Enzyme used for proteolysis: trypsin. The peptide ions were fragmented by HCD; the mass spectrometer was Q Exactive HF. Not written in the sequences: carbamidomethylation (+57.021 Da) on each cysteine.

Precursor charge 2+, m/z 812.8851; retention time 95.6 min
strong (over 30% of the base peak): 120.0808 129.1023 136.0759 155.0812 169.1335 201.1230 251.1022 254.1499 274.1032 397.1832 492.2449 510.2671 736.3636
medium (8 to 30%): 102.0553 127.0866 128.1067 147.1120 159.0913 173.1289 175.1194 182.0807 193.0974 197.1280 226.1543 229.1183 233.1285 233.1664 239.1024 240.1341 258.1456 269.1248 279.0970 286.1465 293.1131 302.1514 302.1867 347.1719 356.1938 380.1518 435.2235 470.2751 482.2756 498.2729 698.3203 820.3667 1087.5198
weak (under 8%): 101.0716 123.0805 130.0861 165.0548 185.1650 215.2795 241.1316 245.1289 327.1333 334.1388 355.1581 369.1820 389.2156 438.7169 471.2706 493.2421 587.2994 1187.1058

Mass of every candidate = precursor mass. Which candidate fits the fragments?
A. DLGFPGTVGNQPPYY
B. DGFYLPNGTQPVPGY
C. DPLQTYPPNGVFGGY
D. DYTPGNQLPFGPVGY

Option D: DYTPGNQLPFGPVGY.

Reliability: confident
What each peak is: 101.0716 (Imm-Q) | 120.0808 (Imm-F) | 136.0759 (Imm-Y) | 182.0807 (y1) | 239.1024 (y2) | 251.1022 (a2) | 254.1499 (int(GPV)) | 269.1248 (int(PGN)) | 279.0970 (b2) | 302.1514 (int(PFG)) | 356.1938 (int(NQL)) | 397.1832 (int(PGNQ)) | 435.2235 (y4) | 492.2449 (y5) | 498.2729 (int(PFGPV)) | 510.2671 (int(PGNQL)) | 736.3636 (y7)